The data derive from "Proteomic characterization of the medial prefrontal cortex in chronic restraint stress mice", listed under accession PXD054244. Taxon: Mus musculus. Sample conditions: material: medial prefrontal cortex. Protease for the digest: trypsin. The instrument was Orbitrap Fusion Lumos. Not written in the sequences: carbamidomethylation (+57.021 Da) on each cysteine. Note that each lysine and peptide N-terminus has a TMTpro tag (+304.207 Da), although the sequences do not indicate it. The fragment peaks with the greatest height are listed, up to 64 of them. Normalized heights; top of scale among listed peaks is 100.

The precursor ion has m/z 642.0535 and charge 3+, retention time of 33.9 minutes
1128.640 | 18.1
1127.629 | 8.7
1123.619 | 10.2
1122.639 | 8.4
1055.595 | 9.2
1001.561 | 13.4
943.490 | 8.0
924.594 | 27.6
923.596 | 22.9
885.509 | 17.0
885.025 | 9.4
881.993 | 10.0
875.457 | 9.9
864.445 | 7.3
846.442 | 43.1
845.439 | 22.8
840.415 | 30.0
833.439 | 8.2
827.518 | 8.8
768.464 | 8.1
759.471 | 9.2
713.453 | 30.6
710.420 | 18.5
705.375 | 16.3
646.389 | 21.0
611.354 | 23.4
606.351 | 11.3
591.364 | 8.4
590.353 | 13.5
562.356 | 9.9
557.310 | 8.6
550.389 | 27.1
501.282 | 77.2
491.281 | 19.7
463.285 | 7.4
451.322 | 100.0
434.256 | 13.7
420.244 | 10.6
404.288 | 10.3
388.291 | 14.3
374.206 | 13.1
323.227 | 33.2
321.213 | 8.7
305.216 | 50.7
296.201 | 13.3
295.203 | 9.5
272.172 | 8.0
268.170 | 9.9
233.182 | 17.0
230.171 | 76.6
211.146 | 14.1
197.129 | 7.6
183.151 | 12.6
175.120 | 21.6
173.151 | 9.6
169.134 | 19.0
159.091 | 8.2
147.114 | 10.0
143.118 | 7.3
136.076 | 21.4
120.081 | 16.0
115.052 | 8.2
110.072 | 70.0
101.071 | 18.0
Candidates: {"ERDQLLSEVVK": "75%"}
Assigned peaks: 451.322 y1, 305.216 whole tag, 550.389 y2, 1128.640 b7-H2O, 101.071 imm. Q, 705.375 b3, 434.256 b1, 590.353 b2, 562.356 a2, 833.439 b4